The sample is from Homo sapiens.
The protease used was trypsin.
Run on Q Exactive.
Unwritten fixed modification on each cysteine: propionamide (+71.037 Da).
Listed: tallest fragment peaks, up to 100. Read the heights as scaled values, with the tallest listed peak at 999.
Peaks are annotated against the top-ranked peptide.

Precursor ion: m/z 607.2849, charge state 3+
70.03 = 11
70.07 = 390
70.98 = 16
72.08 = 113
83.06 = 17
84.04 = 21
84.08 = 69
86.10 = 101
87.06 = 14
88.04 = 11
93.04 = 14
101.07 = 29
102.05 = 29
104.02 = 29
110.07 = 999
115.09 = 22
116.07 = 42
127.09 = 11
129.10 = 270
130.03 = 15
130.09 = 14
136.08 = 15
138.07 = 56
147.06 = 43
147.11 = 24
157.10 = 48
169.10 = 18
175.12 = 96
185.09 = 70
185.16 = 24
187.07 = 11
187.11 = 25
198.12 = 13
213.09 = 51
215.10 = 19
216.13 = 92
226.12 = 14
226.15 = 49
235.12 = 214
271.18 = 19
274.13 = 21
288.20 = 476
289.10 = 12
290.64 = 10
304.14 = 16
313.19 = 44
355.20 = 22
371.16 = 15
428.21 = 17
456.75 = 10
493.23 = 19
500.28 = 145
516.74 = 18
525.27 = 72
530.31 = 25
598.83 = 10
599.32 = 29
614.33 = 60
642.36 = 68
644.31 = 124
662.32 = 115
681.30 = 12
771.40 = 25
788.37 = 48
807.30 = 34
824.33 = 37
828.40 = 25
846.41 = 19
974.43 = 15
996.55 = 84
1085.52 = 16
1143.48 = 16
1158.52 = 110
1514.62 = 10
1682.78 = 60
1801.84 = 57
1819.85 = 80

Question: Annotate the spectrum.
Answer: 175.12 is y1 +R, 288.20 is y2 +L, 500.28 is y4 +PD, 614.33 is y5 +N, 788.37 is y6 +C, 974.43 is y8 +GE, 1158.52 is y10 +PS, 1682.78 is y15, 235.12 is b2 +HP, 662.32 is b6, 846.41 is b8 +PS, 516.74 is b10^2 +GE, 271.18 is y2-NH3, 304.14 is b3-H2O, 644.31 is b6-H2O, 828.40 is b8-H2O, 1514.62 is b14-H2O, 157.10 is internal PS-CO, 185.09 is internal PS, 187.07 is internal GE, 198.12 is internal SK-H2O, 213.09 is internal PD, 216.13 is internal SK, 226.15 is internal KP, 289.10 is internal CN, 313.19 is internal PSK, 371.16 is internal PSGE, 428.21 is internal SKPD, 525.27 is internal PSKPD, 70.07 is Imm-P, 84.04 is Imm-E-H2O, 84.08 is Imm-K-NH3, 86.10 is Imm-L/I, 87.06 is Imm-N, 88.04 is Imm-D, 102.05 is Imm-E, 110.07 is Imm-H

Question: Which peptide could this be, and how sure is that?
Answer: HPSKPDPSGECNPDLR
Confidence: very high, 99%
Runners-up: none in contention

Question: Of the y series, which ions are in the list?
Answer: y1, y2, y4, y5, y6, y8, y10 and y15.

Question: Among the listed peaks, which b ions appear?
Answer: b2, b6, b8 and b10.

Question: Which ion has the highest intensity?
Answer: Peak m/z 110.07 -> Imm-H: the immonium ion of histidine.

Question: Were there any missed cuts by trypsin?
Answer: None present.